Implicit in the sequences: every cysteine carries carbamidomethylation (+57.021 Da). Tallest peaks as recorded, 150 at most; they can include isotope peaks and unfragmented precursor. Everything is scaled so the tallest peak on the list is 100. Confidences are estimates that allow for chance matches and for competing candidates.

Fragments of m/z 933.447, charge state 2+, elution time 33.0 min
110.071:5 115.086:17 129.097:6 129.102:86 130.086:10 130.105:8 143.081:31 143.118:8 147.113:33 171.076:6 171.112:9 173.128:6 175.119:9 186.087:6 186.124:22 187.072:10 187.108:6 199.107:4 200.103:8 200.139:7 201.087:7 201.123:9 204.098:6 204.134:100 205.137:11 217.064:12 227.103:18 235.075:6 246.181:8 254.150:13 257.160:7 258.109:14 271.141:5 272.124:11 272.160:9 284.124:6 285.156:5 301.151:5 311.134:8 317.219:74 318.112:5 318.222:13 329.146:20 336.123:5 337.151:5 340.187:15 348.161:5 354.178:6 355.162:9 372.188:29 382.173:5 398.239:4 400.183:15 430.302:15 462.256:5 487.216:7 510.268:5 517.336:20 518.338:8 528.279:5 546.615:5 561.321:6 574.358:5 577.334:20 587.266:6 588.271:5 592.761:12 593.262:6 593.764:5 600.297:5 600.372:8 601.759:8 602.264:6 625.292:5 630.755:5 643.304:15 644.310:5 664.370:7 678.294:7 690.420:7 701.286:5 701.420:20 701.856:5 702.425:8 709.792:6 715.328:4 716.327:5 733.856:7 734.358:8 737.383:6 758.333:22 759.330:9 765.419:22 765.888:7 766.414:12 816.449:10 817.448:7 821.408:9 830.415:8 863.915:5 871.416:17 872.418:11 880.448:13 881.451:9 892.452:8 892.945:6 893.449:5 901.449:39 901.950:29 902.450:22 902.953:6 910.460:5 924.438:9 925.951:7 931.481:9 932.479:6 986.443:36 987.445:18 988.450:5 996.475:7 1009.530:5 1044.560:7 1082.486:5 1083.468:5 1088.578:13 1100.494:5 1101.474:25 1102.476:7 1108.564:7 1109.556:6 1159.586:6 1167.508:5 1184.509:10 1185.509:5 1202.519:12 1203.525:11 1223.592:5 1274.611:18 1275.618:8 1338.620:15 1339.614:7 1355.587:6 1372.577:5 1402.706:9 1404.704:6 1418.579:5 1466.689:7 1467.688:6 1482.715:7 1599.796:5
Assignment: AAEGAKDDLDN[+0.9840]TM[+15.9949]SLLGK - confident
Molecular formula: C76H128N20O32S | Matched intensity: 74% | Bond coverage: 16 of 17 | Precursor neutral mass: 1864.879 Da | Order not fixed by the main ion series: none
Fragment assignments:
147.113: y1
204.134: y2
317.219: y3
430.302: y4
517.336: y5
664.370: y6
765.419: y7
880.448: y8
1108.564: y10
1223.592: y11
1338.620: y12
733.856: y13²⁺
143.081: b2
272.124: b3
329.146: b4
400.183: b5
528.279: b6
643.304: b7
758.333: b8
871.416: b9
986.443: b10
1101.474: b11
1202.519: b12
601.759: b12²⁺
129.102: y1-H2O
130.086: y1-NH3
186.124: y2-H2O
187.108: y2-NH3
600.372: y6-CH4SO
701.420: y7-CH4SO
816.449: y8-CH4SO
1044.560: y10-CH4SO
1159.586: y11-CH4SO
1274.611: y12-CH4SO
1402.706: y13-CH4SO
701.856: y13-CH4SO²⁺
311.134: b4-H2O
382.173: b5-H2O
510.268: b6-H2O
625.292: b7-H2O
1083.468: b11-H2O
1184.509: b12-H2O
592.761: b12-H2O²⁺
1418.579: b14-H2O
709.792: b14-H2O²⁺
115.086: a2
301.151: a4
372.188: a5
901.449: parent-CH4SO²⁺
924.438: parent-H2O²⁺
143.118: int(LG-CO)
171.112: int(LG)
173.128: int(SL-CO)
187.072: int(EG)
200.139: int(AK)
201.087: int(AE)
201.123: int(SL)
217.064: int(M[+15.9949]S-H2O)
235.075: int(M[+15.9949]S)
257.160: int(GAK)
258.109: int(AEG)
318.112: int(TM[+15.9949]S-H2O)
336.123: int(TM[+15.9949]S)
348.161: int(M[+15.9949]SL)
130.105: y1-H2O iso1
205.137: y2 iso1
318.222: y3 iso1
518.338: y5 iso1
593.262: b12-H2O²⁺ iso1
593.764: b12-H2O²⁺ iso2
602.264: b12²⁺ iso1
644.310: b7 iso1
702.425: y7-CH4SO iso1
734.358: y13²⁺ iso1
759.330: b8 iso1
817.448: y8-CH4SO iso1
872.418: b9 iso1
881.451: y8 iso1
901.950: parent-CH4SO²⁺ iso1
902.450: parent-CH4SO²⁺ iso2
902.953: parent-CH4SO²⁺ iso3
987.445: b10 iso1
988.450: b10 iso2
1102.476: b11 iso1
1185.509: b12-H2O iso1
1203.525: b12 iso1
1275.618: y12-CH4SO iso1
1339.614: y12 iso1

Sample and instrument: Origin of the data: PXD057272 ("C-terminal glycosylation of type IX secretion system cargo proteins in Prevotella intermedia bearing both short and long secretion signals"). The sample is from Prevotella intermedia ATCC 25611 = DSM 20706. Experimental condition: strain: ATCC 25611; medium: brain-heart infusion and tryptic soy broth with hemin, vitamin K and cysteine; time: 24 h growth. Proteolytic enzyme: trypsin. Tandem mass spectra were obtained on Orbitrap Fusion Lumos.